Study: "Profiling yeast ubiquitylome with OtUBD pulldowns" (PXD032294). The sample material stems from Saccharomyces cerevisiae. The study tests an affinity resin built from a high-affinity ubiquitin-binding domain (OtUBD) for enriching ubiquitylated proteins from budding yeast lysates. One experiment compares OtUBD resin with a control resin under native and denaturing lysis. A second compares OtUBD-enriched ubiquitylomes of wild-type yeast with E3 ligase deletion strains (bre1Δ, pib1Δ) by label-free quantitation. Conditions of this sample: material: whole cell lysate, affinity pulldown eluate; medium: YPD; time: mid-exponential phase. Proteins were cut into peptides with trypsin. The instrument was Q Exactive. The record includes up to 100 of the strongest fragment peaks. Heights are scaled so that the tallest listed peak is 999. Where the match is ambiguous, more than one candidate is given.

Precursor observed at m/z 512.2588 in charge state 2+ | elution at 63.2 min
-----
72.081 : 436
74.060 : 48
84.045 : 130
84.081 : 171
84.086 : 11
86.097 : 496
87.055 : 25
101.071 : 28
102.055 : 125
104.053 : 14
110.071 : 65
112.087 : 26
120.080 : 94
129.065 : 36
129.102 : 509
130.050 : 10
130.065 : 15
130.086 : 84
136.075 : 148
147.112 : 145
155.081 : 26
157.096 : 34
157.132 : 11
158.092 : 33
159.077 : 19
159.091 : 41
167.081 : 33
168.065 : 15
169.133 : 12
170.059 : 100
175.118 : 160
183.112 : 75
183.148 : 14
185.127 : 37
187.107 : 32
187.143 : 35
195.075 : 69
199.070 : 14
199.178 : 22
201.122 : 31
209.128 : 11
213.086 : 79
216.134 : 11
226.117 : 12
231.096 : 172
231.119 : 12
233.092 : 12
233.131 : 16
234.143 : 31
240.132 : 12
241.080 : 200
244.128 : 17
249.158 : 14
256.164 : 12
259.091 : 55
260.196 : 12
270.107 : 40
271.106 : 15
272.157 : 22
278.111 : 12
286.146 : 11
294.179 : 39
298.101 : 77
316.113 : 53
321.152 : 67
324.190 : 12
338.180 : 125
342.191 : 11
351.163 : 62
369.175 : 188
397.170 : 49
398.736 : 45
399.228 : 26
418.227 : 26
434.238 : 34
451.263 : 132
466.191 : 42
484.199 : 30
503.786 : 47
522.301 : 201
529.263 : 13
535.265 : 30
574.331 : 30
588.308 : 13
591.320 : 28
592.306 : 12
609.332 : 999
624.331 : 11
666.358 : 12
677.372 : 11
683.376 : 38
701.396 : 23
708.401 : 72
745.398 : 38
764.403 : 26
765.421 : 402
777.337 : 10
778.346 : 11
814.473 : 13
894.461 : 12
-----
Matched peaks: {"y1": 175.118, "y2": 338.180, "y3": 451.263, "y4": 522.301, "y5": 609.332, "y6": 708.401, "y7": 765.421, "y8": 894.461, "b2": 259.091, "b3": 316.113, "y1-NH3": 158.092, "y2-NH3": 321.152, "y3-NH3": 434.238, "y5-H2O": 591.320, "y5-NH3": 592.306, "b2-H2O": 241.080, "b3-H2O": 298.101, "b4-H2O": 397.170, "b5-H2O": 484.199, "a1": 102.055, "a2": 231.096, "int. GV-CO": 129.102, "int. GV": 157.096, "int. AL-CO": 157.132, "int. SA": 159.077, "int. AL": 185.127, "int. VS": 187.107, "int. GVS-H2O": 226.117, "int. GVS": 244.128, "int. SAL": 272.157, "imm(V)": 72.081, "imm(E-H2O)": 84.045, "imm(L/I)": 86.097, "imm(R-NH3)": 112.087, "imm(Y)": 136.075}
Likeliest peptide: EEGVSALYR
Confidence in the match: high, 99%
Modifications: none
Formula: C44H70N12O16
Precursor error: -0.2 ppm
Matched intensity: 68%
Taxon: Saccharomyces cerevisiae
Observed mass: 1022.503 Da
Order not shown by the fragments: none